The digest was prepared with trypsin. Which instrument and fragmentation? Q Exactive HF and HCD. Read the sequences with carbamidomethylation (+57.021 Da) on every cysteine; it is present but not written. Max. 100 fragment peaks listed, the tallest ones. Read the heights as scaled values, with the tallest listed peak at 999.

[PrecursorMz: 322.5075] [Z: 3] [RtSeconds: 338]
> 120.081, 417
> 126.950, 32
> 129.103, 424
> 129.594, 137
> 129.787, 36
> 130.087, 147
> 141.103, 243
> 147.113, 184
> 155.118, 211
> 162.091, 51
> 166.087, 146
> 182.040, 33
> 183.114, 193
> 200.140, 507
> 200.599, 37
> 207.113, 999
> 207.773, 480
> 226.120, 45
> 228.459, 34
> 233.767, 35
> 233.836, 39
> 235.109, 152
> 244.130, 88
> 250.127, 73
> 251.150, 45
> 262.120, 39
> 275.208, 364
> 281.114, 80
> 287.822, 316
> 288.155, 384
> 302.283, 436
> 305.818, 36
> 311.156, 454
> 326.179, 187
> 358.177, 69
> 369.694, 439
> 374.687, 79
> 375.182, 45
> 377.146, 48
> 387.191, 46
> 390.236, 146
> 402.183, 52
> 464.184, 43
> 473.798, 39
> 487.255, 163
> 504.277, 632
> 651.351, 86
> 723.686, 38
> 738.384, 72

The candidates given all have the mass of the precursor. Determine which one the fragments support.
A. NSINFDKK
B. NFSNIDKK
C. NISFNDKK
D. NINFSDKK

Candidate C, NISFNDKK. In terms of matched b and y ions, the counts are 5 for A, 4 for B, 8 for C and 5 for D.

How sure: 0.99
Peak assignments: 120.081 (imm. F), 129.103 (y1-H2O), 129.594 (y2-NH3++), 130.087 (y1-NH3), 147.113 (y1), 200.140 (a2), 244.130 (y4-NH3++), 275.208 (y2), 326.179 (y5++), 369.694 (y6++), 377.146 (int(FND)), 390.236 (y3), 487.255 (y4-NH3), 504.277 (y4), 651.351 (y5), 738.384 (y6)